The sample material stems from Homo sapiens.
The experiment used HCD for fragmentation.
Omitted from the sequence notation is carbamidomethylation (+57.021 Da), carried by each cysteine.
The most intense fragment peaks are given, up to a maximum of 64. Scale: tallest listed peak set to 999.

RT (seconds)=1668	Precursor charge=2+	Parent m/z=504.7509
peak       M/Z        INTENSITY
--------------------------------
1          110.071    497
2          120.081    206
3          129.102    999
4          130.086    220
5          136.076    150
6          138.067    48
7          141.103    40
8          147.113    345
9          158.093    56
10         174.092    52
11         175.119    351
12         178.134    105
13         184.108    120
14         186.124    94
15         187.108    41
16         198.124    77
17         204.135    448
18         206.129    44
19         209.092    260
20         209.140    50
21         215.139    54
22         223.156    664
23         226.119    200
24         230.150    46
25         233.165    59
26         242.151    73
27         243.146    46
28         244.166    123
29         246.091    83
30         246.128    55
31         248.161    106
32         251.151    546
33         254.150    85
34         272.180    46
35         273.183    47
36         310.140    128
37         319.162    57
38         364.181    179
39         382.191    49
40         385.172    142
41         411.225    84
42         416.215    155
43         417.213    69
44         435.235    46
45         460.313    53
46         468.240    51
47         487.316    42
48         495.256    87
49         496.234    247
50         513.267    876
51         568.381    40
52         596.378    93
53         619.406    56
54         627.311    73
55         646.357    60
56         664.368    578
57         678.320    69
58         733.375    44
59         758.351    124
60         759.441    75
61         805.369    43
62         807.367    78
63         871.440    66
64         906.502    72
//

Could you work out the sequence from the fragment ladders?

The uncharged mass of the precursor at m/z 504.7509 (2+) is 1007.487 Da.

y series, reading in from the C-terminus, initial value water plus a proton (19.018):
y1 147.113: +128.095 = K
y2 204.135: +57.022 = G
y3 319.162: +115.027 = maybe D
y4 416.215: +97.053 = P
y5 513.267: +97.052 = P
y6 627.311: +114.044 = N
y7 758.351: +131.040 = M
y8 871.440: +113.089 = L/I
The last y ion falls 137.05 short of MH+, which corresponds to H

Stepping through the b ions from the N-terminus, beginning from a proton (1.007):
b2 251.151: +250.144 = possibly H + L/I (order not shown)
b3 382.191: +131.040 = M
b4 496.234: +114.043 = N
b? 805.369: +309.135 = a stretch that the mass alone does not identify
Beyond the last b ion, up to the whole peptide (MH+, less water): 185.11 = possibly G + K (order not shown)

Result: HLMNPP{115.027}GK, incomplete where a mass is shown. Any L could be I.

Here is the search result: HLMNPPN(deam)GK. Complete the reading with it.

115.027 Da is N(deam), whose residues add up to 115.027.
Total: 1007.486 Da calculated, 1007.487 Da from the precursor.

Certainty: 0.99
Peak annotations:
* 110.071 = H immonium
* 129.102 = y1-H2O
* 130.086 = y1-NH3
* 147.113 = y1
* 186.124 = y2-H2O
* 187.108 = y2-NH3
* 204.135 = y2
* 223.156 = a2
* 246.091 = internal-MN
* 251.151 = b2
* 310.140 = internal-PPN(deam)
* 319.162 = y3
* 364.181 = b3-H2O
* 382.191 = b3
* 416.215 = y4
* 468.240 = a4
* 496.234 = b4
* 513.267 = y5
* 627.311 = y6
* 758.351 = y7
* 805.369 = b7
* 871.440 = y8